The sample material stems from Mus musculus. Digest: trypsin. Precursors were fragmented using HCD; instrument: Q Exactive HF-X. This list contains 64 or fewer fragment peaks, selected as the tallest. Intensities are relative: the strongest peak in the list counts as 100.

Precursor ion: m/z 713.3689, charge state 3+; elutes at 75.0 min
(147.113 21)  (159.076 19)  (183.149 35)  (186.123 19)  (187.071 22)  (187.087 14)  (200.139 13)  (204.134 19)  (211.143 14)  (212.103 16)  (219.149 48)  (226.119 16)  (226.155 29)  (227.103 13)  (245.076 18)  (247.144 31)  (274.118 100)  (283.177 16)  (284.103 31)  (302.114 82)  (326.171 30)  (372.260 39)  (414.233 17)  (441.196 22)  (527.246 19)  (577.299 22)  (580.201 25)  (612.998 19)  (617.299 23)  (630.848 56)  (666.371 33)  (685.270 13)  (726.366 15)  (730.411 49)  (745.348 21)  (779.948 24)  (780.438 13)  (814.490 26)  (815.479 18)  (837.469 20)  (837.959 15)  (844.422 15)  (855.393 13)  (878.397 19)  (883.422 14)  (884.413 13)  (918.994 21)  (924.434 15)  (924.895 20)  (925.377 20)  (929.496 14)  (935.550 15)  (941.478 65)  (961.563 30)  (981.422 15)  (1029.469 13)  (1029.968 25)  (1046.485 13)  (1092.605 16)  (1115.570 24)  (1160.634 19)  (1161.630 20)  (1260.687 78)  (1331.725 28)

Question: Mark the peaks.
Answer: y1 at 147.113; y2 at 204.134; y7 at 814.490; y8 at 961.563; y9 at 1092.605; y11 at 1260.687; y11 2+ at 630.848; y12 at 1331.725; y12 2+ at 666.371; y13 2+ at 730.411; y14 2+ at 779.948; y15 2+ at 837.469; y16 2+ at 918.994; y16 3+ at 612.998; b2 at 302.114; b4 at 580.201; b7 at 878.397; b9 at 1046.485; y2-H2O at 186.123; y4-NH3 at 414.233; b2-H2O at 284.103; b9-NH3 at 1029.469; a2 at 274.118; KA internal at 200.139

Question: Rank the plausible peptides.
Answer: DWYDVKAPAMFNIRNIGK (secure, 99%)